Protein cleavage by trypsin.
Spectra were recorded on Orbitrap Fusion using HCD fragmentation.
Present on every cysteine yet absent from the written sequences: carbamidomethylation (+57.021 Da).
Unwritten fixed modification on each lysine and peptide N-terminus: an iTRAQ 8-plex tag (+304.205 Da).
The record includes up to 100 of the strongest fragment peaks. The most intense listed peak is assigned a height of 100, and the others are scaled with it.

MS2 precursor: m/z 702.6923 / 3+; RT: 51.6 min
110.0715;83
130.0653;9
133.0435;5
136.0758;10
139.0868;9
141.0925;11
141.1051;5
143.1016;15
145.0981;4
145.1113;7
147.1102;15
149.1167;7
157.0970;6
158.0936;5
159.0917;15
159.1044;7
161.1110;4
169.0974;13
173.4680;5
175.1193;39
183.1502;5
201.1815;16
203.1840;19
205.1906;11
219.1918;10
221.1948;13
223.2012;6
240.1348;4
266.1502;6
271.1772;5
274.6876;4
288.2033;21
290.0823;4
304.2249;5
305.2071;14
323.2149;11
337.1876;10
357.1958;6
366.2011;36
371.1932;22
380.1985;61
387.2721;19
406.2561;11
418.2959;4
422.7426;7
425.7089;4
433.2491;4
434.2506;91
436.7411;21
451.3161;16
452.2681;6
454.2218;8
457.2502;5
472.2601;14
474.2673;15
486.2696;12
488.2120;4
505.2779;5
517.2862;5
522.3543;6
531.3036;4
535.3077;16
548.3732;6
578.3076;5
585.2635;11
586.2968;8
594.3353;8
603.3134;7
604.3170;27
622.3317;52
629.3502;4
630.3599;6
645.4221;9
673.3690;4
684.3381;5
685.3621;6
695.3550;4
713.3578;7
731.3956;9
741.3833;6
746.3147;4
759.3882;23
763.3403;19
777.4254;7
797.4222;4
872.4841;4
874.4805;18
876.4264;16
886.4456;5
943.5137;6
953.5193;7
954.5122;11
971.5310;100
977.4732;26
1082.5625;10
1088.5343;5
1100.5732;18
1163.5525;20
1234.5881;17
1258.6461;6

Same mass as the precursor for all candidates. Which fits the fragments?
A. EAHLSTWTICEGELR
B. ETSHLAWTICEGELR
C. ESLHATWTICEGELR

Pick B, ETSHLAWTICEGELR.

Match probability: 99%
What each peak is: 110.07 imm H, 133.04 imm C(cam), 158.09 y1-NH3, 159.09 imm W, 175.12 y1, 271.18 y2-NH3, 288.20 y2, 290.08 internal CE, 371.19 b4-H2O++, 380.20 b4++, 406.26 a1, 434.25 b1, 436.74 b5++, 472.26 b6++, 474.27 y4, 517.29 b2-H2O, 535.31 b2, 594.34 a3, 603.31 y5, 604.32 b3-H2O, 622.33 b3, 731.40 a4, 741.38 b4-H2O, 746.31 y6-NH3, 759.39 b4, 763.34 y6, 872.48 b5, 876.43 y7, 943.51 b6, 977.47 y8, 1163.55 y9, 1234.59 y10